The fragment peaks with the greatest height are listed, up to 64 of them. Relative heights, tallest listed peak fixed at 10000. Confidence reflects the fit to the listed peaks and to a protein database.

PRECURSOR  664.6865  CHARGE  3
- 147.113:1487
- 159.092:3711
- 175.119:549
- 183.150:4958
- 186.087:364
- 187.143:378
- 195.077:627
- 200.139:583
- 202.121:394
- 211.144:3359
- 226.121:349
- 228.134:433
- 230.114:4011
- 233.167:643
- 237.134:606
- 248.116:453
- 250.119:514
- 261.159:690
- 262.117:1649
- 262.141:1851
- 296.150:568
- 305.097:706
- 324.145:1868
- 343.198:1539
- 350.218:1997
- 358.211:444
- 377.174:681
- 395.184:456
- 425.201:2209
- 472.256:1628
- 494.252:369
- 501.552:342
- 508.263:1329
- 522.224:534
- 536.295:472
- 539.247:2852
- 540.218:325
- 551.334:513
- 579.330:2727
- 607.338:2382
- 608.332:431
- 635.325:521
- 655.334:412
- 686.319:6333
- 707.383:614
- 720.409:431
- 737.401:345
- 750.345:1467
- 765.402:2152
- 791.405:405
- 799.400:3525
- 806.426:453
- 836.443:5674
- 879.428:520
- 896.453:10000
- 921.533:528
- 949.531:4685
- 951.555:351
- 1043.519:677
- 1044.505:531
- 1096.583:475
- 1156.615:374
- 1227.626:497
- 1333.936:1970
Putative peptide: TQLVHWALFPLFNYDK
Conf.: almost certain
Lower-ranked matches: -
Mods: none | Formula: C98H138N22O23 | Theoretical neutral mass: 1991.0305 Da | Precursor error: +3.6 ppm
Marked peaks:
- 147.113:1487 [y1]
- 159.092:3711 [imm W]
- 175.119:549 [unassigned]
- 183.150:4958 [internal PL-CO]
- 186.087:364 [unassigned]
- 187.143:378 [unassigned]
- 195.077:627 [unassigned]
- 200.139:583 [unassigned]
- 202.121:394 [a2]
- 211.144:3359 [internal PL]
- 226.121:349 [unassigned]
- 228.134:433 [unassigned]
- 230.114:4011 [b2]
- 233.167:643 [internal LF-CO]
- 237.134:606 [internal VH]
- 248.116:453 [unassigned]
- 250.119:514 [unassigned]
- 261.159:690 [internal LF]
- 262.117:1649 [internal FN]
- 262.141:1851 [y2]
- 296.150:568 [internal HW-CO]
- 305.097:706 [unassigned]
- 324.145:1868 [internal HW]
- 343.198:1539 [b3]
- 350.218:1997 [internal LVH]
- 358.211:444 [internal LFP]
- 377.174:681 [unassigned]
- 395.184:456 [internal HWA]
- 425.201:2209 [y3]
- 472.256:1628 [internal PLFN]
- 494.252:369 [internal VHWA]
- 501.552:342 [unassigned]
- 508.263:1329 [unassigned]
- 522.224:534 [y4-NH3]
- 536.295:472 [internal LVHW]
- 539.247:2852 [y4]
- 540.218:325 [unassigned]
- 551.334:513 [a5]
- 579.330:2727 [b5]
- 607.338:2382 [unassigned]
- 608.332:431 [unassigned]
- 635.325:521 [unassigned]
- 655.334:412 [unassigned]
- 686.319:6333 [y5]
- 707.383:614 [unassigned]
- 720.409:431 [unassigned]
- 737.401:345 [unassigned]
- 750.345:1467 [internal PLFNYD]
- 765.402:2152 [b6]
- 791.405:405 [unassigned]
- 799.400:3525 [y6]
- 806.426:453 [unassigned]
- 836.443:5674 [b7]
- 879.428:520 [y7-NH3]
- 896.453:10000 [y7]
- 921.533:528 [a8]
- 949.531:4685 [b8]
- 951.555:351 [unassigned]
- 1043.519:677 [y8]
- 1044.505:531 [unassigned]
- 1096.583:475 [b9]
- 1156.615:374 [y9]
- 1227.626:497 [y10]
- 1333.936:1970 [unassigned]

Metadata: Organism: Sordaria macrospora. Recorded for this sample: genotype: wild type; medium: SWG medium. The protease here was trypsin. Mass spectrometer: Q Exactive HF. Fragmentation method: HCD.